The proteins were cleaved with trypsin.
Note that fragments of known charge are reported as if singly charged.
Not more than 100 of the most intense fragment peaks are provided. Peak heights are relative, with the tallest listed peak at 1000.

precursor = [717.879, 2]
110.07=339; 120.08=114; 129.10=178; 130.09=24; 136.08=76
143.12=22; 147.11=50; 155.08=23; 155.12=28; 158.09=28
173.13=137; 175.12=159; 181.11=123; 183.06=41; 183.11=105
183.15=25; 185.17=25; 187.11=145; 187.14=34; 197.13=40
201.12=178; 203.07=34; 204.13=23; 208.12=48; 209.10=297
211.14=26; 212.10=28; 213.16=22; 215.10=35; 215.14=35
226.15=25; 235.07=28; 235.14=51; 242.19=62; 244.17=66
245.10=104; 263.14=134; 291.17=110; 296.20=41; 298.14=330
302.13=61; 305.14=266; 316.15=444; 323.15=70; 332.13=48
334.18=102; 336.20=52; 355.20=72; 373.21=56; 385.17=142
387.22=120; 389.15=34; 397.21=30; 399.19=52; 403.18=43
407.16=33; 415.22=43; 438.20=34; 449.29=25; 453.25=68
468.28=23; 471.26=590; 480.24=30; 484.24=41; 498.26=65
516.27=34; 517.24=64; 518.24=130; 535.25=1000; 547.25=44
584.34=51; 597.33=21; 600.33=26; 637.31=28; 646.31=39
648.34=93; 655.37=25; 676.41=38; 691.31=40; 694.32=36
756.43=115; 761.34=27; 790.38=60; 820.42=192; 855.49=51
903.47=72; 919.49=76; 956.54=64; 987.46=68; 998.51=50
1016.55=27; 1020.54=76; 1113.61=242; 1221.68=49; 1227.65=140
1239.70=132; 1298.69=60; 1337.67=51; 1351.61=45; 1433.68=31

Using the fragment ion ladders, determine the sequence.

The precursor m/z of 717.879 at charge 2+ translates to a neutral mass of 1433.743 Da.

y series, read from the C-terminus, beginning at water plus a proton (19.018):
y1 147.11: +128.09 = K
y2 204.13: +57.02 = G
y3 291.17: +87.04 = S
y4 438.20: +147.03 = M(+15.99)
y5 535.25: +97.05 = P
y6 648.34: +113.09 = L/I
y8 820.42: +172.08 = a gap consistent with A + T
y9 919.49: +99.07 = V
y10 1020.54: +101.05 = T
Interval from the last y ion to the full peptide (MH+): 414.21 = a gap (residues unknown)

Series: b; read from: N-terminus; start: a proton (1.007):
b2 201.12: +200.11 = a gap consistent with L/I + S, or T + V
b3 316.15: +115.03 = D
b4 415.22: +99.07 = V
b5 516.27: +101.05 = T

What the steps support is <200.11>DVTV<172.08>LPM[Oxidation]SGK; they leave the rest open. L = Leu or Ile.

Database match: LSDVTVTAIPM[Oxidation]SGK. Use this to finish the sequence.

200.11 Da is LS, whose residues add up to 200.116.
172.08 Da is TA, whose residues add up to 172.085.
Peptide mass: 1433.744 Da (calculated).

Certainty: confident
Fragment annotation: 535.25 is y5, 471.26 is y5-CH4SO, 316.15 is b3, 298.14 is b3-H2O, 820.42 is y8, 129.10 is y1-H2O, 201.12 is b2, 187.11 is y2-NH3, 173.13 is a2, 387.22 is a4, 756.43 is y8-CH4SO, 291.17 is y3, 183.11 is b2-H2O, 648.34 is y6, 919.49 is y9, 1020.54 is y10, 498.26 is b5-H2O, 956.54 is y10-CH4SO, 517.24 is y5-H2O, 302.13 is int. SDV, 373.21 is int. TVTA, 584.34 is y6-CH4SO, 855.49 is y9-CH4SO, 147.11 is y1, 332.13 is int. PM[Oxidation]S, 415.22 is b4, 403.18 is int. SDVT, 516.27 is b5, 389.15 is int. PM[Oxidation]SG, 438.20 is y4, 397.21 is b4-H2O, 655.37 is y7-CH4SO, 130.09 is y1-NH3, 204.13 is y2, 597.33 is b6-H2O